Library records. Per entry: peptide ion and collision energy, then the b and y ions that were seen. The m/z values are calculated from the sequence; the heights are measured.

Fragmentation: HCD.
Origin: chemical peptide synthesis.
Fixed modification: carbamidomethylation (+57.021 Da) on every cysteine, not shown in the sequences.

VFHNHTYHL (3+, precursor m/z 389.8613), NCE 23
132.102	23	y1
247.144	9	b2
269.161	16	y2
392.690	7	y6++
432.224	5	y3
461.220	88	y7++
518.741	8	b8++
533.272	10	y4
534.754	100	y8++
670.331	7	y5
784.374	16	y6
899.416	4	b7

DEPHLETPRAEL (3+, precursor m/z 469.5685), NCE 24
132.102	7	y1
245.077	19	b2
293.171	4	y5++
361.161	2	b6++
411.685	2	b7++
533.288	6	y9++
581.814	100	y10++
585.336	11	y5
638.302	12	b11++
686.383	3	y6
721.315	2	b6
815.426	3	y7
928.510	5	y8

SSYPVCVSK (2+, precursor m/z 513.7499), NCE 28
147.113	4	y1
175.071	8	b2
234.145	3	y2
333.213	2	y3
338.135	1	b3
345.186	28	y6++
426.718	22	y7++
493.244	11	y4
592.312	8	y5
689.365	100	y6
852.428	17	y7
939.460	1	y8

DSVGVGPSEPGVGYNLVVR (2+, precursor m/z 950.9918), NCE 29
175.119	4	y1
203.066	2	b2
274.187	4	y2
302.135	4	b3
359.156	28	b4
373.256	2	y3
458.225	8	b5
486.340	2	y4
515.246	4	b6
537.309	11	y10++
600.383	4	y5
693.872	8	y13++
722.383	18	y14++
763.446	3	y6
771.917	2	y15++
800.428	5	y16++
820.468	22	y7
828.373	3	b9
849.962	2	y17++
919.536	3	y8
976.557	4	y9
1073.610	100	y10
1081.516	1	b12
1202.653	8	y11
1289.685	3	y12
1386.738	30	y13
1443.759	55	y14
1542.828	2	y15
1599.849	4	y16

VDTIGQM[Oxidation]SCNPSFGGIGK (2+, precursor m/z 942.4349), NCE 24
147.113	9	y1
204.134	59	y2
215.103	6	b2
316.150	49	b3
317.218	11	y3
374.240	19	y4
429.234	14	b4
431.261	67	y5
486.256	5	b5
578.330	25	y6
614.314	14	b6
635.781	6	y12++
665.362	8	y7
699.811	12	y13++
728.321	51	y14++
761.350	18	b7
762.414	100	y8
784.863	38	y15++
835.387	45	y16++
848.382	6	b8
876.457	29	y9
892.901	9	y17++
1008.412	8	b9
1036.488	24	y10
1122.455	30	b10
1123.520	53	y11
1219.508	3	b11
1270.555	41	y12
1306.540	6	b12
1398.614	13	y13
1453.609	10	b13
1455.635	86	y14
1510.630	3	b14
1567.652	3	b15
1568.720	3	y15
1669.767	1	y16
1680.736	10	b16
1737.757	2	b17

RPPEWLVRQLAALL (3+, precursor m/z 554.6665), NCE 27
132.102	27	y1
245.186	12	y2
581.828	3	b9++
638.370	7	b10++
673.888	18	b11++
709.407	100	b12++
765.949	69	b13++

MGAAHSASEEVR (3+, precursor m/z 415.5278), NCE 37
175.119	39	y1
189.069	5	b2
234.605	2	b5++
260.106	4	b3
266.640	1	y4++
274.187	65	y2
278.121	5	b6++
403.230	15	y3
457.720	12	y8++
532.273	8	y4
557.268	2	y11++
619.305	28	y5
690.342	42	y6
777.374	100	y7
914.433	11	y8
985.470	3	y9

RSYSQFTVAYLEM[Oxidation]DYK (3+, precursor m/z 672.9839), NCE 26
147.113	13	y1
310.176	15	y2
385.185	4	b6++
407.686	9	y6++
425.203	4	y3
435.709	45	b7++
485.243	16	b8++
489.218	15	y7++
494.236	3	b4
520.762	28	b9++
524.736	8	y8++
572.238	16	y4
602.293	4	b10++
622.294	53	b5
701.281	76	y5
769.363	47	b6
814.365	82	y6
870.410	60	b7
969.479	51	b8
977.428	100	y7
1040.516	56	b9
1048.466	97	y8
1147.534	27	y9
1203.579	17	b10
1248.582	10	y10